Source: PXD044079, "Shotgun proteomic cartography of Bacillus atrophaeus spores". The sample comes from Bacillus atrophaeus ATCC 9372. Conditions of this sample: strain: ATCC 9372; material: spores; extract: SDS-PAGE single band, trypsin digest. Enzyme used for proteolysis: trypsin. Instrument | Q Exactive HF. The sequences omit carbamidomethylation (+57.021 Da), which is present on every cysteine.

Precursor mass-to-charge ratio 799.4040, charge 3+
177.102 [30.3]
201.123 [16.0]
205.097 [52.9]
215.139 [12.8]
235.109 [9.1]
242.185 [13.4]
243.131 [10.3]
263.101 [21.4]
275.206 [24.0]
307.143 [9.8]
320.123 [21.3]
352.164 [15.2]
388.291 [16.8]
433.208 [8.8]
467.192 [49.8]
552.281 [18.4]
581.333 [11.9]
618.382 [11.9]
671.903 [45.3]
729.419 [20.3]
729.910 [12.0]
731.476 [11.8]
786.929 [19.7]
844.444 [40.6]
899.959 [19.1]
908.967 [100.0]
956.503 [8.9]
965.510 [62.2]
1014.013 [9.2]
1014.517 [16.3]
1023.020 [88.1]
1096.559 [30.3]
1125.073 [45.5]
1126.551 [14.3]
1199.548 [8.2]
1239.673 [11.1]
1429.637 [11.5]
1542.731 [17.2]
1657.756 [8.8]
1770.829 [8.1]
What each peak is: 275.206 is y2 +KK; 388.291 is y3 +L; 618.382 is y5 +TE; 671.903 is y11²⁺; 729.419 is y12²⁺ +D; 786.929 is y13²⁺ +D; 844.444 is y14²⁺ +D; 908.967 is y15²⁺ +E; 965.510 is y16²⁺ +I; 1023.020 is y17²⁺ +D; 1096.559 is y18²⁺ +F; 1125.073 is y19²⁺ +G; 205.097 is b2 +FG; 352.164 is b3 +F; 467.192 is b4 +D; 899.959 is y15-H2O²⁺; 956.503 is y16-H2O²⁺; 1014.013 is y17-H2O²⁺; 1014.517 is y17-NH3²⁺; 177.102 is a2; 215.139 is internal LT; 235.109 is internal FD-CO; 242.185 is internal LK; 243.131 is internal IE; 263.101 is internal FD; 320.123 is internal GFD; 433.208 is internal GFDI
Rank 1: FGFDIEDDDIRNEVLTELKK 99%
Mods: none
Theoretical neutral mass: 2395.1907 Da
Protein: Phosphoglycolate phosphatase (BATR1942_20735, A0ABM5M4H1)
Protein's organism: Bacillus atrophaeus
Observed mass: 2395.190 Da
Order not shown by the fragments: I10-L15, T16-E17